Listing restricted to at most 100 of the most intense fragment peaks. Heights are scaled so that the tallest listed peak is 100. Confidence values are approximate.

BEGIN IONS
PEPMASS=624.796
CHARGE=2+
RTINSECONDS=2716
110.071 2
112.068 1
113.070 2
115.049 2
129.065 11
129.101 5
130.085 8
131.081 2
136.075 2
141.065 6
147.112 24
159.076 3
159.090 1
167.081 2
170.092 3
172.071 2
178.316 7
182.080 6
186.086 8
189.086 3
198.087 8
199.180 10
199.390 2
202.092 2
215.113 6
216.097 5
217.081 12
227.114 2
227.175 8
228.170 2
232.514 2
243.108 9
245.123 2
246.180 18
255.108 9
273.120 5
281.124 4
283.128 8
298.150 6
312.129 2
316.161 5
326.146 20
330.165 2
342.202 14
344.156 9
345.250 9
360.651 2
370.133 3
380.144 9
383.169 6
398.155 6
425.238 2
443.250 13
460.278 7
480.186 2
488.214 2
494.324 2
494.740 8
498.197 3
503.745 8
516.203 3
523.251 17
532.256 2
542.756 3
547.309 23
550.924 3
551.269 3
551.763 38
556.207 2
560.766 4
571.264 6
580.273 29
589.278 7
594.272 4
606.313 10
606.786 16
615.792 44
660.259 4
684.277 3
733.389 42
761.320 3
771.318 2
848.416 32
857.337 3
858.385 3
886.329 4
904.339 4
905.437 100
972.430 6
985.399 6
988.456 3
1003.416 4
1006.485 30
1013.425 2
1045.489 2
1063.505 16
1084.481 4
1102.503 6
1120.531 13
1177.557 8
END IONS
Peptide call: AGGGTGDWSDVVK
Confidence: 0.99
PTMs: none
Theoretical neutral mass: 1247.5782 Da
Intensity explained: 75%
Backbone bonds with an ion: 12 of 12
Species: Rhodotorula toruloides
Observed mass: 1247.577 Da
Ion assignments:
GG internal: 115.049
b2: 129.065
y1-H2O: 129.101
y1-NH3: 130.085
GT-CO internal: 131.081
GT-H2O internal: 141.065
y1: 147.112
GT internal: 159.076
imm. W: 159.090
GGG internal: 172.071
b3: 186.086
GGT-H2O internal: 198.087
a4: 215.113
GGT internal: 216.097
y2-H2O: 228.170
b4: 243.108
y2: 246.180
GGGT internal: 273.120
a5: 316.161
b5-H2O: 326.146
b5: 344.156
y3: 345.250
b6-H2O: 383.169
y4-NH3: 443.250
y4: 460.278
WSDV internal: 488.214
y9-H2O^2: 494.740
b7-H2O: 498.197
y9^2: 503.745
b7: 516.203
y10-H2O^2: 523.251
y10^2: 532.256
y5: 547.309
y11-H2O^2: 551.763
y11^2: 560.766
y12-H2O^2: 580.273
y12^2: 589.278
parent-H2O^2: 615.792
b8-H2O: 684.277
y6: 733.389
y7: 848.416
b10-H2O: 886.329
b10: 904.339
y8: 905.437
b11-H2O: 985.399
b11: 1003.416
y9: 1006.485
y10-H2O: 1045.489
y10: 1063.505
b12-H2O: 1084.481
y11: 1120.531
y12: 1177.557

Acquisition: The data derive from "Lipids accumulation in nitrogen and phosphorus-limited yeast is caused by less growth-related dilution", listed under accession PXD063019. The study covers Yarrowia lipolytica and Rhodotorula toruloides. Conditions of this sample: strain: IFO0880; material: cells; method: label-free data-dependent acquisition, Orbitrap Fusion Lumos. For digestion, trypsin was used. The technique used to fragment the peptides was HCD.